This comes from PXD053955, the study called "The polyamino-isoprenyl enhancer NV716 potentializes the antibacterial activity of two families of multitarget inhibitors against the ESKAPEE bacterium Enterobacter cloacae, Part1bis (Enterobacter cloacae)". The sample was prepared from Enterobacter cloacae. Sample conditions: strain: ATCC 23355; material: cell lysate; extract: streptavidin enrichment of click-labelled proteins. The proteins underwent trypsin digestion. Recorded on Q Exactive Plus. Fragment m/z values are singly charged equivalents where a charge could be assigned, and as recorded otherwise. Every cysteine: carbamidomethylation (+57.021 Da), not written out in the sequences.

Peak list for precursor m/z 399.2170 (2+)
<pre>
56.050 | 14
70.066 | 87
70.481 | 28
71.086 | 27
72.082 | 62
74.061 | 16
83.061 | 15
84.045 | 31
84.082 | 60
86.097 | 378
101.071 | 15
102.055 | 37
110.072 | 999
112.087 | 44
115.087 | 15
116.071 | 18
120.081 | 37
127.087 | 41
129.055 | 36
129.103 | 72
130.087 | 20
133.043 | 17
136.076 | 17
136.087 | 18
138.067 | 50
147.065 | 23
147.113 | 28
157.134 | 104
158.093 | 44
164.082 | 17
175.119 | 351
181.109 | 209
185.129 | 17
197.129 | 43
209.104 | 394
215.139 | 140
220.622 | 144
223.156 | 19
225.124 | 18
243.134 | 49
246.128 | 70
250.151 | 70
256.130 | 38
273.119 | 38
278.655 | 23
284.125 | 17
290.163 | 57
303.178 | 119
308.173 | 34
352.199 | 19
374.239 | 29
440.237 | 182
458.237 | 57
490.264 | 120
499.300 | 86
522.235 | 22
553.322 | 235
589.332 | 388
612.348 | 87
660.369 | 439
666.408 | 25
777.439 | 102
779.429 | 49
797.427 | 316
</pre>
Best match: HAVSLDR
Conf.: fairly high, 90%
Alternatives: none
Chemical formula: C33H56N12O11
Bond coverage: 4 of 6
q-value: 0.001
Precursor neutral mass: 796.419 Da
Order not fixed by the main ion series: S4-D6
Assignments:
- 175.119: y1 +R
- 490.264: y4 +SLD
- 589.332: y5 +V
- 660.369: y6 +A
- 209.104: b2 +HA
- 308.173: b3 +V
- 158.093: y1-NH3
- 273.119: y2-NH3
- 290.163: b3-H2O
- 181.109: a2
- 797.427: p
- 72.082: Imm-V
- 86.097: Imm-L/I
- 110.072: Imm-H
- 112.087: Imm-R-NH3